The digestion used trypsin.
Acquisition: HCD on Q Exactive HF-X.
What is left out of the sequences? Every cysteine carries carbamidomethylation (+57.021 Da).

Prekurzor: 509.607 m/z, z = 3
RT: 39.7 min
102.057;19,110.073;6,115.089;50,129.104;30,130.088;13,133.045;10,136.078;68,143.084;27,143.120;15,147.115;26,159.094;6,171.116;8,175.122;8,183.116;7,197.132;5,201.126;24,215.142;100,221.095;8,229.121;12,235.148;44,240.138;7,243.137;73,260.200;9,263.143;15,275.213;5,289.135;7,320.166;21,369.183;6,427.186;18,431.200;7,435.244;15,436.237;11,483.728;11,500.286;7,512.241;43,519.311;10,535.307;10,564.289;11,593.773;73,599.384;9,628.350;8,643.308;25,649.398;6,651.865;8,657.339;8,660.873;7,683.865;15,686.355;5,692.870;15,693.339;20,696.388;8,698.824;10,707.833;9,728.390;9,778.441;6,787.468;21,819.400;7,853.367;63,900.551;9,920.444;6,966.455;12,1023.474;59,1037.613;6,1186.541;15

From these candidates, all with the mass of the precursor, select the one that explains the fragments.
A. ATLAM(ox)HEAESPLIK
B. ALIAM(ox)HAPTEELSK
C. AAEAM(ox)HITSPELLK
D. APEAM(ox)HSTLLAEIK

C, peptide AAEAM(ox)HITSPELLK.

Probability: 0.99
Assigned peaks: 147.115 (y1 +K); 260.200 (y2 +L); 599.384 (y5 +PEL); 787.468 (y7 +TS); 900.551 (y8 +I); 1037.613 (y9 +H); 519.311 (y9++); 628.350 (y11++ +AM(ox)); 692.870 (y12++ +E); 728.390 (y13++ +A); 143.084 (b2 +AA); 129.104 (y1-H2O); 130.088 (y1-NH3); 660.873 (y12-CH4SO++); 683.865 (y12-H2O++); 696.388 (y13-CH4SO++); 115.089 (a2); 102.057 (E immonium); 110.073 (H immonium)
Likely interfering peptide: LEVYGICEECKK, charge 3, m/z 509.92; its peaks: 243.137 (b2); 275.213 (y2); 435.244 (y3); 564.289 (y4); 853.367 (y6); 966.455 (y7); 1023.474 (y8); 1186.541 (y9)